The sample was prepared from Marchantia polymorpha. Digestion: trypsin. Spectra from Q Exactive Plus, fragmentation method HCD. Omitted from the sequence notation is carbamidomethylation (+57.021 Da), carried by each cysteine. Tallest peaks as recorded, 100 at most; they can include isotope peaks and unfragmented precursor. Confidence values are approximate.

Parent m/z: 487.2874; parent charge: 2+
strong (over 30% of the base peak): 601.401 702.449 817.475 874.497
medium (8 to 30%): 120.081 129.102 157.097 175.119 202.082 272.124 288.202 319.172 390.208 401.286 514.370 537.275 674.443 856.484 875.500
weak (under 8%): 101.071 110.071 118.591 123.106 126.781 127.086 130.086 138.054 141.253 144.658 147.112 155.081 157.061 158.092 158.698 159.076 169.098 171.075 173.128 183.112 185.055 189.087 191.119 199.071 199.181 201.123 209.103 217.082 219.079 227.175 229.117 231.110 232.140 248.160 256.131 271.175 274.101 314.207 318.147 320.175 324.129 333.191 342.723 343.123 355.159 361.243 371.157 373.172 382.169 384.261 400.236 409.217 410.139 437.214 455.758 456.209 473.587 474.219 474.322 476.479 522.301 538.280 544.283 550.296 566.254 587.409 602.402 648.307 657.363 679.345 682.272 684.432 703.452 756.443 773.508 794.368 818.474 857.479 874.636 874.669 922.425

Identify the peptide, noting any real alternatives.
{"VGDTSLILR": "confident, 99%"}

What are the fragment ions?
a2 = 129.102, b2 = 157.097, y1-NH3 = 158.092, internal TS-H2O = 171.075, internal SL-CO = 173.128, y1 = 175.119, internal SL-H2O = 183.112, internal TS = 189.087, internal DT-H2O = 199.071, internal LI-CO = 199.181, internal SL = 201.123, internal DT = 217.082, internal LI = 227.175, y2-NH3 = 271.175, b3 = 272.124, internal GDT = 274.101, y2 = 288.202, internal SLI = 314.207, y6-H2O++ = 342.723, b4-H2O = 355.159, b4 = 373.172, y3-NH3 = 384.261, y7-H2O++ = 400.236, y3 = 401.286, y4 = 514.370, y5 = 601.401, y5 isotope = 602.402, y6-H2O = 684.432, y6 = 702.449, y6 isotope = 703.452, y7 = 817.475, y7 isotope = 818.474, y8-H2O = 856.484, y8 = 874.497, y8 isotope = 875.500
Further peaks fit a co-eluting peptide: LDAHLEDQFASGR, charge 3, m/z 486.90; its peaks: b2 = 229.117, y2 = 232.140, y3 = 319.172, y4 = 390.208, b4 = 437.214, y5 = 537.275, b5 = 550.296, b7 = 794.368, b8 = 922.425